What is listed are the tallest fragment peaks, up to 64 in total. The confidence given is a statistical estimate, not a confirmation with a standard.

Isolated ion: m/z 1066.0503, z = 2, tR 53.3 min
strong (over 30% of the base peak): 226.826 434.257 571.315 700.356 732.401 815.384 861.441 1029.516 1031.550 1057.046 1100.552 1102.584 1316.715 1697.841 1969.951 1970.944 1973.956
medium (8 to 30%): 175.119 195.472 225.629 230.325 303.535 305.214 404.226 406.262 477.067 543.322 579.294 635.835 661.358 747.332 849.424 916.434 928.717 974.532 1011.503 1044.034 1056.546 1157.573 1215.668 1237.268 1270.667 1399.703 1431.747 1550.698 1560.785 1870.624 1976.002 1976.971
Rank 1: (+304.21)-EHEDTLAGIEATGVTQR
Est. probability: 0.99
Chemical formula: C83[13C]7H148N24[15N]2O33; Calculated monoisotopic mass: 2130.0878 Da; Precursor mass error: -0.8 ppm; Intensity explained: 63%; Bonds covered: 13 of 16; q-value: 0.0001; Order not fixed by the main ion series: T12-V14, T15-Q16
Annotated peaks:
m/z 1316.715: y13
m/z 434.257: b1
m/z 815.384: b4
m/z 1697.841: y16
m/z 1031.550: y10
m/z 732.401: y7
m/z 1057.046: precursor-H2O 2+
m/z 1029.516: b6
m/z 700.356: b3
m/z 861.441: y8
m/z 1102.584: y11
m/z 1100.552: b7
m/z 571.315: b2
m/z 1431.747: y14
m/z 1399.703: b10
m/z 1560.785: y15
m/z 1215.668: y12
m/z 579.294: b8 2+
m/z 1270.667: b9
m/z 543.322: a2
m/z 635.835: b9 2+
m/z 406.262: a1
m/z 305.214: whole tag
m/z 1157.573: b8
m/z 1011.503: b6-H2O
m/z 404.226: y3
m/z 916.434: b5
m/z 974.532: y9
m/z 849.424: y16 2+
m/z 175.119: y1
m/z 661.358: y6

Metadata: Digestion enzyme: trypsin. Mass spectrometer used: Orbitrap Fusion Lumos.